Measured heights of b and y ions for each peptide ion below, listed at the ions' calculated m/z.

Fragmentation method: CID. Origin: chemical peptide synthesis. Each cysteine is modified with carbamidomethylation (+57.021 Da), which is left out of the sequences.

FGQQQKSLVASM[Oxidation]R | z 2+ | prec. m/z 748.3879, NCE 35
| 322.154 | 4 | (y2),
| 333.156 | 15 | (b3),
| 359.188 | 1 | (b6^2),
| 390.208 | 2 | (y7^2),
| 409.186 | 17 | (y3),
| 454.255 | 1 | (y8^2),
| 459.246 | 1 | (b8^2),
| 461.214 | 21 | (b4),
| 480.223 | 58 | (y4),
| 518.284 | 1 | (y9^2),
| 544.298 | 2 | (b10^2),
| 579.292 | 34 | (y5),
| 582.314 | 7 | (y10^2),
| 587.814 | 2 | (b11^2),
| 589.273 | 39 | (b5),
| 646.343 | 14 | (y11^2),
| 661.332 | 3 | (b12^2),
| 674.854 | 28 | (y12^2),
| 692.376 | 29 | (y6),
| 779.408 | 100 | (y7),
| 804.400 | 15 | (b7),
| 907.503 | 58 | (y8),
| 917.484 | 24 | (b8),
| 1016.552 | 60 | (b9),
| 1035.562 | 41 | (y9),
| 1087.589 | 29 | (b10),
| 1163.620 | 14 | (y10),
| 1174.621 | 7 | (b11),
| 1291.679 | 1 | (y11),
| 1321.657 | 5 | (b12),
| 1348.700 | 1 | (y12)

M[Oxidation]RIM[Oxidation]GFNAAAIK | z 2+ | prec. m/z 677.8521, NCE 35
| 260.197 | 26 | (y2),
| 294.179 | 1 | (y6^2),
| 304.144 | 4 | (b2),
| 331.234 | 17 | (y3),
| 396.224 | 1 | (y8^2),
| 402.271 | 11 | (y4),
| 417.228 | 6 | (b3),
| 441.702 | 5 | (b7^2),
| 473.308 | 10 | (y5),
| 477.220 | 56 | (b8^2),
| 512.739 | 84 | (b9^2),
| 526.284 | 6 | (y10^2),
| 548.257 | 62 | (b10^2),
| 564.263 | 22 | (b4),
| 587.351 | 11 | (y6),
| 604.334 | 30 | (y11^2),
| 604.799 | 30 | (b11^2),
| 621.285 | 15 | (b5),
| 734.420 | 3 | (y7),
| 768.353 | 11 | (b6),
| 791.441 | 6 | (y8),
| 882.396 | 15 | (b7),
| 938.476 | 6 | (y9),
| 953.433 | 18 | (b8),
| 1024.470 | 32 | (b9),
| 1051.560 | 11 | (y10),
| 1095.507 | 100 | (b10),
| 1207.662 | 6 | (y11),
| 1208.591 | 72 | (b11)

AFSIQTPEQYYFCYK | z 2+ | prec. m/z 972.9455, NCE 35
| 306.145 | 2 | (b3),
| 310.176 | 1 | (y2),
| 419.229 | 2 | (b4),
| 470.207 | 6 | (y3),
| 536.234 | 1 | (y7^2),
| 547.287 | 4 | (b5),
| 600.755 | 1 | (y8^2),
| 617.275 | 12 | (y4),
| 648.335 | 9 | (b6),
| 649.282 | 4 | (y9^2),
| 699.805 | 1 | (y10^2),
| 745.388 | 1 | (b7),
| 763.835 | 7 | (y11^2),
| 780.339 | 11 | (y5),
| 820.377 | 7 | (y12^2),
| 863.893 | 7 | (y13^2),
| 874.430 | 1 | (b8),
| 937.427 | 1 | (y14^2),
| 943.402 | 10 | (y6),
| 1002.489 | 2 | (b9),
| 1071.460 | 4 | (y7),
| 1165.552 | 4 | (b10),
| 1200.503 | 2 | (y8),
| 1297.556 | 100 | (y9),
| 1328.616 | 5 | (b11),
| 1398.604 | 48 | (y10),
| 1475.684 | 3 | (b12),
| 1526.662 | 17 | (y11),
| 1635.715 | 2 | (b13),
| 1639.746 | 1 | (y12),
| 1726.778 | 1 | (y13),
| 1798.778 | 2 | (b14)

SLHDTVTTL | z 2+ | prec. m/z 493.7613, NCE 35
| 201.123 | 1 | (b2),
| 227.108 | 2 | (b4^2),
| 233.150 | 24 | (y2),
| 277.632 | 1 | (b5^2),
| 327.166 | 1 | (b6^2),
| 334.197 | 10 | (y3),
| 338.182 | 2 | (b3),
| 393.703 | 1 | (y7^2),
| 428.214 | 100 | (b8^2),
| 433.266 | 1 | (y4),
| 450.245 | 1 | (y8^2),
| 453.209 | 5 | (b4),
| 534.313 | 1 | (y5),
| 554.257 | 2 | (b5),
| 649.340 | 1 | (y6),
| 653.325 | 25 | (b6),
| 754.373 | 37 | (b7),
| 786.399 | 1 | (y7),
| 855.421 | 22 | (b8),
| 899.483 | 1 | (y8)

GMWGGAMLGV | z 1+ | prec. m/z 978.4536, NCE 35
| 375.149 | 1 | (b3),
| 419.232 | 2 | (y4),
| 432.170 | 1 | (b4),
| 489.191 | 2 | (b5),
| 490.269 | 2 | (y5),
| 547.291 | 1 | (y6),
| 560.229 | 6 | (b6),
| 604.312 | 6 | (y7),
| 691.269 | 28 | (b7),
| 790.392 | 20 | (y8),
| 804.353 | 100 | (b8),
| 861.375 | 59 | (b9)

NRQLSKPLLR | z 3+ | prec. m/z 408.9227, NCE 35
| 136.079 | 1 | (b2^2),
| 175.119 | 4 | (y1),
| 200.109 | 1 | (b3^2),
| 201.147 | 2 | (y3^2),
| 249.674 | 37 | (y4^2),
| 256.651 | 1 | (b4^2),
| 271.151 | 2 | (b2),
| 288.203 | 7 | (y2),
| 300.167 | 1 | (b5^2),
| 313.721 | 5 | (y5^2),
| 357.237 | 1 | (y6^2),
| 364.214 | 2 | (b6^2),
| 399.210 | 8 | (b3),
| 401.287 | 10 | (y3),
| 469.283 | 2 | (b8^2),
| 477.808 | 1 | (y8^2),
| 498.340 | 100 | (y4),
| 512.294 | 20 | (b4),
| 525.825 | 2 | (b9^2),
| 599.326 | 40 | (b5),
| 626.435 | 4 | (y5),
| 713.467 | 2 | (y6),
| 727.421 | 16 | (b6),
| 824.474 | 1 | (b7),
| 954.609 | 1 | (y8)